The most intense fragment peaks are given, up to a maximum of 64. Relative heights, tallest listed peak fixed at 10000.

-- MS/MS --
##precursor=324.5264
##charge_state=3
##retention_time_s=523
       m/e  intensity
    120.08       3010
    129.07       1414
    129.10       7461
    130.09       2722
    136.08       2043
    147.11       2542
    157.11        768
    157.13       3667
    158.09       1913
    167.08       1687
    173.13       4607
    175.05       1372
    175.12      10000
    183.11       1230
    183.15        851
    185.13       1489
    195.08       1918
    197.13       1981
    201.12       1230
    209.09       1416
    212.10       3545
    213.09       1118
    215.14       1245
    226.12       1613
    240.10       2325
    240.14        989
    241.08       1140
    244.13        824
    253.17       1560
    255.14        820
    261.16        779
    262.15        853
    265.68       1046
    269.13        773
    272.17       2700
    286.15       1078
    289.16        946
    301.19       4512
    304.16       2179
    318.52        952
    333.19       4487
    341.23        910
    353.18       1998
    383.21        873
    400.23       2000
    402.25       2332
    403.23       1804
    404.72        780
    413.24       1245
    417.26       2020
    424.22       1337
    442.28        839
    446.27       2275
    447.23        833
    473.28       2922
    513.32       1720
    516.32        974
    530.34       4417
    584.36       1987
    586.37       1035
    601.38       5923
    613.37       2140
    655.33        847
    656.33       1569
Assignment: KDTPLRNK
Match probability: 99%
Alternative assignments: none
Chemical formula: C41H74N14O13; Calculated mass: 970.5560 Da; Mass error: +1.4 ppm; Share of listed intensity explained: 24%; Bonds covered: 5 of 7; Species: Homo sapiens
Peak assignments:
- y1+, 147.11
- y2+, 261.16
- y3+, 417.26
- y4+, 530.34
- y4++, 265.68
- b2+, 244.13
- b7++, 413.24
- y1-H2O+, 129.10
- y1-NH3+, 130.09
- y3-NH3+, 400.23
- y4-NH3+, 513.32
- b2-H2O+, 226.12
- b4-H2O+, 424.22
- b7-NH3++, 404.72
- prec-H2O+++, 318.52

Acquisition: Derived from Homo sapiens. Sample conditions: strain: HEK293T; material: cells; genotype: Flag-YAP with HA-TAK1 overexpression; extract: anti-Flag immunoprecipitate (YAP). Protease for the digest: trypsin. Acquisition details: instrument LTQ Orbitrap Elite, fragmentation HCD.